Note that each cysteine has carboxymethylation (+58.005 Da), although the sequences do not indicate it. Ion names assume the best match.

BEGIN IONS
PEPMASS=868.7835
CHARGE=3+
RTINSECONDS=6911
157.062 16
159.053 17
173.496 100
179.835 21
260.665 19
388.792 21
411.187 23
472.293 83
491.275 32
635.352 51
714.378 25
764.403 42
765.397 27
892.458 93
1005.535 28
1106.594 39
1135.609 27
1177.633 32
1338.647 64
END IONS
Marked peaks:
mz,ion
472.293,y4
635.352,y5
764.403,y6
892.458,y7
1005.535,y8
1106.594,y9
1177.633,y10
1338.647,y11
411.187,b4-NH3
1135.609,b11-H2O
What it could be:
  QLDALAQQIATLCATLQEYPSIR (prob. 0.90)
PTMs: only the fixed ones
Monoisotopic mass: 2603.3265 Da
Mass error: +0.8 ppm
Bond coverage: 8 of 22
Protein: Syntaxin-binding protein 2 (Stxbp2, Q64324)
Location: 168-190
Taxon: Mus musculus
Neutral mass: 2603.329 Da

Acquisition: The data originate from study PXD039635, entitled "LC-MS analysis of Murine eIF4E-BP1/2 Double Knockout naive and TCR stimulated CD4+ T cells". Sample source (organism): Mus musculus. Sample conditions: material: CD4+ T cells. Proteolytic enzyme: trypsin. For these measurements the instrument was Orbitrap Fusion.